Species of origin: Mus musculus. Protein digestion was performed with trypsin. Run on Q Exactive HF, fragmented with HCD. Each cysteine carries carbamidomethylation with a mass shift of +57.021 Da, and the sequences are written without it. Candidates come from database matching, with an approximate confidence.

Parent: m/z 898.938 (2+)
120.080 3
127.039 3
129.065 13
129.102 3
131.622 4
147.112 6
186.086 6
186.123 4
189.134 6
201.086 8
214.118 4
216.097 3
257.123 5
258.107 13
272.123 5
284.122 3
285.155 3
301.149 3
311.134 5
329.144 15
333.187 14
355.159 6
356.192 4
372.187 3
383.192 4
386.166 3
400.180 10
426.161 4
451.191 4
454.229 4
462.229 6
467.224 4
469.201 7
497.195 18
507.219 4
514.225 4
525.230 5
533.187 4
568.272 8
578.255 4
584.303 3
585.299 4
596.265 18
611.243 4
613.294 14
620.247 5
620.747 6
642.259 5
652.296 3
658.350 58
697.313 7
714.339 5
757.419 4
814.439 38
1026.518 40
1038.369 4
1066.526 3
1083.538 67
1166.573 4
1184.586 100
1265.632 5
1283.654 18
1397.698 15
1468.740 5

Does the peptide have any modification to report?
Yes. To be listed: methylation on R19.

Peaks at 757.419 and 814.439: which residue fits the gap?
The residue mass of glycine (G) is 57.021, which matches the gap of 57.020.

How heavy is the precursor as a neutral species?
Result 1795.861 Da; calc: (m/z − 1.00728) × 2.

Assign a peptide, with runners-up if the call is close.
GAEAANVTGPDGVPVEGSR[+14.0157] (90%)

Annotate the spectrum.
1184.586	y(12)
1083.538	y(11)
658.350	y(6)
1026.518	y(10)
814.439	y(8)
1283.654	y(13)
596.265	b(7)-17
497.195	b(6)-17
1397.698	y(14)
329.144	b(4)
333.187	y(3)
613.294	b(7)
129.065	b(2)
258.107	b(3)
400.180	b(5)
201.086	internal-AE
697.313	b(8)-17
186.086	internal-AN
462.229	y(4)
189.134	y(1)
714.339	b(8)
1468.740	y(15)
257.123	internal-AAN
272.123	internal-AEA
311.134	b(4)-18
1166.573	y(12)-18
585.299	a(7)
186.123	internal-NV-28
757.419	y(7)
383.192	internal-PVEG
356.192	internal-AANV
514.225	b(6)
214.118	internal-NV
285.155	internal-ANV
372.187	a(5)
301.149	a(4)
386.166	internal-EAAN

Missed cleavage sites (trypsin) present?
No, none.

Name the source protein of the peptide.
Y-box-binding protein 3 (Ybx3, Q9JKB3), residues 143 to 161 (other genes whose proteins hold it: 1).